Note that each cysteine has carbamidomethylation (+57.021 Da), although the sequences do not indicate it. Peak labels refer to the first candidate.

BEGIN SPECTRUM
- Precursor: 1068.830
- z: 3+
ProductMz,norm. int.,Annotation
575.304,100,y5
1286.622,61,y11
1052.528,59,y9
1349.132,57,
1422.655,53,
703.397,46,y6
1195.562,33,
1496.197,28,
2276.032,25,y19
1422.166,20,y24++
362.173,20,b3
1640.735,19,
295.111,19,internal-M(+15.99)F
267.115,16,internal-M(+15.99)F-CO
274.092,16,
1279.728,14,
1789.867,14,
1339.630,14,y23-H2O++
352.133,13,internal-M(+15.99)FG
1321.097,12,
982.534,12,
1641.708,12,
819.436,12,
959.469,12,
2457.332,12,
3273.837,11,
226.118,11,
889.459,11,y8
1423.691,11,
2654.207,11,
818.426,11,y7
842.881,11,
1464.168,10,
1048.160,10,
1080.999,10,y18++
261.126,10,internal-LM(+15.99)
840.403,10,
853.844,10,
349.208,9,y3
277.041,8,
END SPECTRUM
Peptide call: TLM(+15.99)FGSYLDDEKNW(+31.99)GLSFYADKPETTK
Probability correct: 0.35
Observed mass: 3203.468 Da

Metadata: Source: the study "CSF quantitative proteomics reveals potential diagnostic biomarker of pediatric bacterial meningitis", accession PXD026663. Organism: Homo sapiens. The proteins had been digested by trypsin. Measured on Q Exactive. Fragment m/z values are singly charged equivalents where a charge could be assigned, and as recorded otherwise.